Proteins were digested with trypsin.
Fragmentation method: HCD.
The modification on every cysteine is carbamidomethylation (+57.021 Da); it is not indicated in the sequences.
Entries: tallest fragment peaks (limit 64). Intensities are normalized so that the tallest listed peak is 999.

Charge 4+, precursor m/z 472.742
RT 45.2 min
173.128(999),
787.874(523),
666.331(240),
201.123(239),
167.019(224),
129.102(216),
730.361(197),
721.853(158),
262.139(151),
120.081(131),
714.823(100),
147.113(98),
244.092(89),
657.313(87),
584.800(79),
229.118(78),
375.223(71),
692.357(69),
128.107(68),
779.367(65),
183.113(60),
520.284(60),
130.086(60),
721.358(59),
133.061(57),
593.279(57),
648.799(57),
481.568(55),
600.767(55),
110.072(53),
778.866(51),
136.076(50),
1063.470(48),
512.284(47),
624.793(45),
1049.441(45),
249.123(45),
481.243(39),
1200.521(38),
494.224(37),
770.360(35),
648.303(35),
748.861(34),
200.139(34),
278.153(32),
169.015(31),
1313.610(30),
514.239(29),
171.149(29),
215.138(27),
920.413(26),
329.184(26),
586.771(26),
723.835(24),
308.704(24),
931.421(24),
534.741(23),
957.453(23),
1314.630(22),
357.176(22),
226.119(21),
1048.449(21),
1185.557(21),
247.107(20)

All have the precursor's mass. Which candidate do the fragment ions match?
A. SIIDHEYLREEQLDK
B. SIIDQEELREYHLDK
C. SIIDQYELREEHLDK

The answer is C. Matched b and y ions: 6 for A, 8 for B and 11 for C.

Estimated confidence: near certain, 99%
Assigned peaks:
m/z 147.113: y1
m/z 262.139: y2
m/z 375.223: y3
m/z 512.284: y4
m/z 770.360: y6
m/z 520.284: y8++
m/z 584.800: y9++
m/z 666.331: y10++
m/z 730.361: y11++
m/z 787.874: y12++
m/z 201.123: b2
m/z 129.102: y1-H2O
m/z 130.086: y1-NH3
m/z 1314.630: y10-NH3
m/z 721.358: y11-H2O++
m/z 721.853: y11-NH3++
m/z 778.866: y12-H2O++
m/z 779.367: y12-NH3++
m/z 183.113: b2-H2O
m/z 173.128: a2
m/z 229.118: internal ID
m/z 244.092: internal DQ
m/z 357.176: internal IDQ
m/z 110.072: immonium H
m/z 136.076: immonium Y